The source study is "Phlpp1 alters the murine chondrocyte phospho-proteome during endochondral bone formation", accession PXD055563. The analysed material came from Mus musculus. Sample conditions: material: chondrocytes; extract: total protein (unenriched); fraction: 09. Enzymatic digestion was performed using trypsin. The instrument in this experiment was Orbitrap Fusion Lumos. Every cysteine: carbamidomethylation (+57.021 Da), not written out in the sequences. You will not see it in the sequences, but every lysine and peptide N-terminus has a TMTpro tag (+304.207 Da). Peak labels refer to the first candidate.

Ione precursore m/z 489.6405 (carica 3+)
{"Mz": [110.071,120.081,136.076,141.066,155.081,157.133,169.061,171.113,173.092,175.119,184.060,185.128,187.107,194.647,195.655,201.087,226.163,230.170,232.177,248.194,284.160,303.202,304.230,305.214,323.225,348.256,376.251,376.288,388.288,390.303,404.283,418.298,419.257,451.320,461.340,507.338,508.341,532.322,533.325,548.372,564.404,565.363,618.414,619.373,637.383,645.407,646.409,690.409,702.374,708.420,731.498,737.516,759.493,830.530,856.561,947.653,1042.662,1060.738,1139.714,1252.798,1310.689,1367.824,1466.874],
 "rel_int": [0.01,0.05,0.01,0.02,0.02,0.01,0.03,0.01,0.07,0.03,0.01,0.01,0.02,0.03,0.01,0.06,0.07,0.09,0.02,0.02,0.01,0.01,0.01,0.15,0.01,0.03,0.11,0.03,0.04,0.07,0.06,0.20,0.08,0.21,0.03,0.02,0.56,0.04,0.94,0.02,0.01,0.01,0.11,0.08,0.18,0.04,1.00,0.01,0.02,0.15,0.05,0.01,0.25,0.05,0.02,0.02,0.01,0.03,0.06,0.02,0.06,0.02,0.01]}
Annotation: [(646.409, "b3"), (533.325, "b2"), (508.341, "y2"), (759.493, "b4"), (451.320, "y1"), (418.298, "b1"), (637.383, "y3"), (305.214, "tag ion"), (708.420, "y4"), (618.414, "a3"), (619.373, "y3-H2O"), (390.303, "a1"), (226.163, "y1 2+"), (173.092, "AE-CO internal"), (201.087, "AE internal"), (830.530, "b5"), (731.498, "a4"), (157.133, "LA-CO internal"), (185.128, "LA internal"), (690.409, "y4-H2O")]
Sequences that fit:
  IDLLAEGK [firm]
Modifications: only the fixed ones
Molecular formula: C54[13C]14H117N11[15N]4O19
Calculated mass: 1465.9001 Da
Error: -0.3 ppm
Backbone bonds with an ion: 7 of 7
Source protein: Selenocysteine-specific elongation factor (Eefsec, Q9JHW4)
Taxon: Mus musculus
Order taken from the database: none